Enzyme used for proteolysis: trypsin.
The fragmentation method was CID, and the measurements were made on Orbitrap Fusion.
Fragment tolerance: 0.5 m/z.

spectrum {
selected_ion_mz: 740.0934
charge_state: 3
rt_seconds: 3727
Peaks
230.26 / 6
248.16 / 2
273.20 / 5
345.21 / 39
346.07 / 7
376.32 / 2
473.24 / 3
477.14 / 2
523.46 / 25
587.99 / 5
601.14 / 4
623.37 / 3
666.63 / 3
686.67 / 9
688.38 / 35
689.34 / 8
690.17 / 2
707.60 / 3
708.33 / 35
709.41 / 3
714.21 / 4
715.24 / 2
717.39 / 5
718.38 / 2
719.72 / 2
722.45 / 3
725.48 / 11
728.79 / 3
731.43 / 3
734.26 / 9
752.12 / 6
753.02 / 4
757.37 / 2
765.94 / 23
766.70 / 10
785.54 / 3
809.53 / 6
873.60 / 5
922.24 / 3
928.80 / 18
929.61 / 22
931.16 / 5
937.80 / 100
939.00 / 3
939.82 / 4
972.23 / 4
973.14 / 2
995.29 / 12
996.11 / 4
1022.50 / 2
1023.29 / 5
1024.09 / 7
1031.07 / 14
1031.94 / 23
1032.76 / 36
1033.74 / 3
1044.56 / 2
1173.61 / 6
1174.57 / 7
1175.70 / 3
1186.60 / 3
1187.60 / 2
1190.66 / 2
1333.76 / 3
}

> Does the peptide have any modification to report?
Yep: a TMT 6/10/11-plex tag on the N-terminus, a TMT 6/10/11-plex tag on K10 and a TMT 6/10/11-plex tag on K14.

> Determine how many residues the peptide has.
The peptide has 14 residues.

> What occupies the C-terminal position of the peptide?
K, lysine.

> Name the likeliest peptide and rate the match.
(tmt)-DQQIATSAEK(tmt)PNTK(tmt) (prob. 99%)

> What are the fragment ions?
345.21 b1
376.32 y1
473.24 b2
623.37 y7(2+)
688.38 y4
689.34 y4 iso1
708.33 y9-18(2+)
717.39 y9(2+)
734.26 precursor-18(3+)
765.94 b10(2+)
785.54 b5
809.53 y11(2+)
873.60 y12(2+)
922.24 b13(2+)
928.80 y13-18(2+)
937.80 y13(2+)
1044.56 b8
1173.61 b9
1174.57 y6
1175.70 y6 iso1

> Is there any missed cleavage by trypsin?
It has none.

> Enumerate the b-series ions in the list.
b1, b2, b5, b8, b9, b10 and b13.